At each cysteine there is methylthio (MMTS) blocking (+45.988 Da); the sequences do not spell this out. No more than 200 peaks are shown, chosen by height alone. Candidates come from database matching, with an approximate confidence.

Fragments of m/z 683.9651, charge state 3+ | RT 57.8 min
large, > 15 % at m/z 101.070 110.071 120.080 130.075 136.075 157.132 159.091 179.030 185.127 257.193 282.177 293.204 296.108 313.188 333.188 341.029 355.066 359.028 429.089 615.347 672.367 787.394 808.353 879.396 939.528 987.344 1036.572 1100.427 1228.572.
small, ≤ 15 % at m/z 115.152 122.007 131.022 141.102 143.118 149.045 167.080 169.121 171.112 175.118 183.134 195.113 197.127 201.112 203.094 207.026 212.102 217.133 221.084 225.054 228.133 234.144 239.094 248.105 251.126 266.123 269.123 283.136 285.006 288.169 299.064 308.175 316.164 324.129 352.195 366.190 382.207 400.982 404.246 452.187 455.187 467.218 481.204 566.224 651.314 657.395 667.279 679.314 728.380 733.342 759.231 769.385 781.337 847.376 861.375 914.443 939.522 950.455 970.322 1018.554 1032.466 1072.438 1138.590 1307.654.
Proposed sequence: GCNWDHLDIYDGPNAVSK (high, 99%)
Error: +0.7 ppm
Cleavages seen: 9 of 17
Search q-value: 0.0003
Fragment matches: y2 234.144, y4 404.246, y6 615.347, y6^2 308.175, y7 672.367, y8 787.394, y9 950.455, b2 207.026, b6 759.231, b8 987.344, b9 1100.427, y8-18 769.385, y9-17^2 467.218, b8-17 970.322, a2 179.030, a9 1072.438, int. GPN 269.123, int. PNAV 382.207, int. DHLD 481.204, imm H 110.071, imm Y 136.075, imm W 159.091

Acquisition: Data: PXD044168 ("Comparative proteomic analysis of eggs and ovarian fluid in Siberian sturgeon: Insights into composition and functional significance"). This sample is of Acipenser baerii origin. Comparative proteomic study of eggs and ovarian fluid collected from the same five hormonally stimulated Siberian sturgeon females in the spawning season. The aim was to characterise the protein composition of both materials and identify differentially abundant proteins and their functions. Digestion of the proteins employed trypsin. Instrument = Orbitrap Exploris 480.